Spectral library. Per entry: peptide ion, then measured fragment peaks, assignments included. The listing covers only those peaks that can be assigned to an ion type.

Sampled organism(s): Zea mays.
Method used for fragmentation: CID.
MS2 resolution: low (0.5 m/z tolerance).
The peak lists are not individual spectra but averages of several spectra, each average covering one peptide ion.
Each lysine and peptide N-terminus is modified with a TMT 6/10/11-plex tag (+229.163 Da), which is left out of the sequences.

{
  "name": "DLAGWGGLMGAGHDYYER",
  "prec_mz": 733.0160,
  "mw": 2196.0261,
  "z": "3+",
  "ions": [[345.24, 160, "b1"], [529.38, 174, "b3"], [534.44, 610, "y9²⁺"], [586.43, 396, "b4"], [600.09, 462, "y10²⁺"], [630.41, 744, "y4"], [631.41, 245, "y4 isotope"], [745.37, 412, "y5"], [772.41, 305, "b5"], [784.64, 374, "b14²⁺"], [829.36, 190, "b6"], [865.93, 280, "b15²⁺"], [882.40, 380, "y6"], [883.44, 185, "y6 isotope"], [886.57, 874, "b7"], [887.60, 579, "b7 isotope"], [939.42, 626, "y7"], [940.40, 357, "y7 isotope"], [999.45, 782, "b8"], [1000.51, 373, "b8 isotope"], [1010.51, 261, "y8"], [1011.91, 204, "b17²⁺"], [1067.48, 999, "y9"], [1068.54, 538, "y9 isotope"], [1130.44, 241, "b9"], [1198.45, 330, "y10"], [1199.54, 192, "y10 isotope"]]
}
How sure: confident

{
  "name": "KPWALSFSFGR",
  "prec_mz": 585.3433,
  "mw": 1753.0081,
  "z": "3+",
  "ions": [[294.20, 405, "b1²⁺"], [435.92, 633, "b3²⁺"], [466.32, 146, "y4"], [471.47, 999, "b4²⁺"], [527.80, 599, "b5²⁺"], [587.65, 137, "b1"], [613.39, 243, "y5"], [645.24, 248, "b7²⁺"], [679.64, 772, "b8-H2O²⁺"], [688.64, 524, "b8²⁺"], [700.38, 492, "y6"], [701.35, 164, "y6 isotope"], [753.10, 126, "b9-H2O²⁺"], [790.49, 337, "b10²⁺"], [813.54, 393, "y7"], [814.54, 203, "y7 isotope"], [884.38, 381, "y8"], [885.47, 224, "y8 isotope"], [1167.55, 700, "y10"], [1168.57, 496, "y10 isotope"]]
}
How sure: confident

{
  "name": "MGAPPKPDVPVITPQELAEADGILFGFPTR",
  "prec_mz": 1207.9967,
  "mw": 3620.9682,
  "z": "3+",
  "ions": [[520.68, 58, "b6²⁺"], [577.40, 58, "y5"], [627.11, 999, "b8²⁺"], [676.60, 132, "b9²⁺"], [774.55, 123, "b11²⁺"], [831.00, 135, "b12²⁺"], [837.47, 89, "y7"], [881.43, 62, "b13²⁺"], [882.30, 98, "y16²⁺"], [1007.56, 434, "y9"], [1008.58, 220, "y9 isotope"], [1040.59, 69, "b6"], [1058.42, 80, "b16²⁺"], [1122.64, 81, "y10"], [1252.68, 136, "b8"], [1308.11, 134, "b21²⁺"], [1322.81, 91, "y12"], [1393.63, 187, "y13"], [1394.70, 105, "y13 isotope"], [1506.83, 77, "y14"], [1567.60, 135, "y27²⁺"], [1631.77, 67, "y29²⁺"], [1660.81, 61, "b12"], [1860.95, 173, "y17"], [1861.87, 173, "y17 isotope"], [1961.90, 67, "y18"]]
}
How sure: confident